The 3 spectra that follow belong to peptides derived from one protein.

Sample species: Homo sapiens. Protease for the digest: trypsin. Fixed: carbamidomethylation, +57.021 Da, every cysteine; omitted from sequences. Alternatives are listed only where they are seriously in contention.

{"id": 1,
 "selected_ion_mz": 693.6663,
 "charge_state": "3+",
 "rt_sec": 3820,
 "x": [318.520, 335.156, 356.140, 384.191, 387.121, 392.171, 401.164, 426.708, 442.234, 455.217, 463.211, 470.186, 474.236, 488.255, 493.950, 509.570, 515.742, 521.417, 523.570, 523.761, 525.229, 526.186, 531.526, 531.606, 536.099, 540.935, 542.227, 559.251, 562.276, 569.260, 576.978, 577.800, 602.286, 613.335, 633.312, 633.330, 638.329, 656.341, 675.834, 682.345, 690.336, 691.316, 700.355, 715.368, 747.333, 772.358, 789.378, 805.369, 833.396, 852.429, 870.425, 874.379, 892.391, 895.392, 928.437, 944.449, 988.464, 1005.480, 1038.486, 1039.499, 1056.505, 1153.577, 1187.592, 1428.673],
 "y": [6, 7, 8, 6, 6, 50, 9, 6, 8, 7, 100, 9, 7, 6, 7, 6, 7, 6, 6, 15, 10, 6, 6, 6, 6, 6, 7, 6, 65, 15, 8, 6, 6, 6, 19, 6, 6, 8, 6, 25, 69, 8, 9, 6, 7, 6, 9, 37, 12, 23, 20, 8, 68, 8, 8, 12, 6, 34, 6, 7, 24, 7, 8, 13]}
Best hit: IGDDLSVSTWLSDGAVAGCR (confident)
Identified fragments:
mz,ion
335.156,y2+
392.171,y3+
463.211,y4+
562.276,y5+
633.312,y6+
690.336,y7+
805.369,y8+
892.391,y9+
1005.480,y10+
401.164,b4+
700.355,b7+
1187.592,b11+
874.379,y9-H2O+
988.464,y10-NH3+
682.345,b7-H2O+
870.425,b9-H2O+
1056.505,b10-H2O+
1428.673,b14-H2O+
474.236,int(VSTW)

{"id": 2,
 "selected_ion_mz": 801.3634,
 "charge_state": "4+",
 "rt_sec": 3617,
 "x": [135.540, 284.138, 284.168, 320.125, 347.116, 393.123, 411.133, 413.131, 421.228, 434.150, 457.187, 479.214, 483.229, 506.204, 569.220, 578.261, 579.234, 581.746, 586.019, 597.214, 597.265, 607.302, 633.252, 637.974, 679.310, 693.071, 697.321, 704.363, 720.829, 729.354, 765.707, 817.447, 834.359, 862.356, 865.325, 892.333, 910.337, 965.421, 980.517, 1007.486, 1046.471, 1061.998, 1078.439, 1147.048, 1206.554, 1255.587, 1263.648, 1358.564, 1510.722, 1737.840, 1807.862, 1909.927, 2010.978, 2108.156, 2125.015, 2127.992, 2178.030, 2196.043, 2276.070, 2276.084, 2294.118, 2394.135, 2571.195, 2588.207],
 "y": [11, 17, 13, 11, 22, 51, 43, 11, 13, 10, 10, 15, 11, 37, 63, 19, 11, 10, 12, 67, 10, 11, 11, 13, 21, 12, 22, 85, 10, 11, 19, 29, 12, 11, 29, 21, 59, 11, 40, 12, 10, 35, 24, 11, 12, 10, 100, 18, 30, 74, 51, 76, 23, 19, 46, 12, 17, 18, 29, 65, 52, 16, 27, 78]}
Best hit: YSCWPDTPANTTANISCPWYLPWHHK (confident)
Identified fragments:
mz,ion
284.168,y2+
421.228,y3+
607.302,y4+
704.363,y5+
817.447,y6+
980.517,y7+
1263.648,y9+
1510.722,y11+
1737.840,y13+
1909.927,y15+
2010.978,y16+
2125.015,y17+
2196.043,y18+
1147.048,y19++
2394.135,y20+
411.133,b3+
597.214,b4+
910.337,b7+
1078.439,b9+
2178.030,y18-H2O+
2276.070,y19-NH3+
2588.207,y22-H2O+
393.123,b3-H2O+
892.333,b7-H2O+
569.220,a4+
284.138,int(WP)
347.116,int(CW)
434.150,int(SCW)

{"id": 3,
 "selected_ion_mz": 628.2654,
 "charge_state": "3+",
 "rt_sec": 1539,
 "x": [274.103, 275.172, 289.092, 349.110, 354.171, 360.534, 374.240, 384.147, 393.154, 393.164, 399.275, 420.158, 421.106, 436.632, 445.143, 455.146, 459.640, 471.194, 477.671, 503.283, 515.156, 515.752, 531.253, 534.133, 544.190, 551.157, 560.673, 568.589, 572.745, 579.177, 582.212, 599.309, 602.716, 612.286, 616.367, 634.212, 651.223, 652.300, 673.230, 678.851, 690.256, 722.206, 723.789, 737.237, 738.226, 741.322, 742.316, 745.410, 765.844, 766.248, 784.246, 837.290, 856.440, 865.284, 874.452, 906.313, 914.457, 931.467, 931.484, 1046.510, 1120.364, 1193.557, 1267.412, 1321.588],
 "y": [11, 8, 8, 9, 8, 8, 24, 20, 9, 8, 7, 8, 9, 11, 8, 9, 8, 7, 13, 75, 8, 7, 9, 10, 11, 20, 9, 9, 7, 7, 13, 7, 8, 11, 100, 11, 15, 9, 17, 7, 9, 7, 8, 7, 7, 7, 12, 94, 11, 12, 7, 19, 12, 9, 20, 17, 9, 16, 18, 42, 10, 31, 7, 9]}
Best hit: DASQCQM[Oxidation]DGEEIEVQK (confident)
Identified fragments:
mz,ion
275.172,y2+
374.240,y3+
503.283,y4+
616.367,y5+
745.410,y6+
874.452,y7+
931.467,y8+
1046.510,y9+
1193.557,y10+
1321.588,y11+
741.322,y12++
274.103,b3+
690.256,b6+
837.290,b7+
1267.412,b11+
856.440,y7-H2O+
914.457,y8-NH3+
652.300,y11-H2O++
384.147,b4-H2O+
544.190,b5-H2O+
673.230,b6-NH3+
1120.364,b10-H2O+
551.157,int(CQM[Oxidation]D)

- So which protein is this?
  Glucagon receptor (GCGR, P47871).

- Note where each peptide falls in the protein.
  YSCWPDTPANTTANISCPWYLPWHHK (65-90), DASQCQMDGEEIEVQK (117-132), IGDDLSVSTWLSDGAVAGCR (206-225).

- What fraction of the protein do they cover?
  Coverage by residue: 62 of 477 (13%).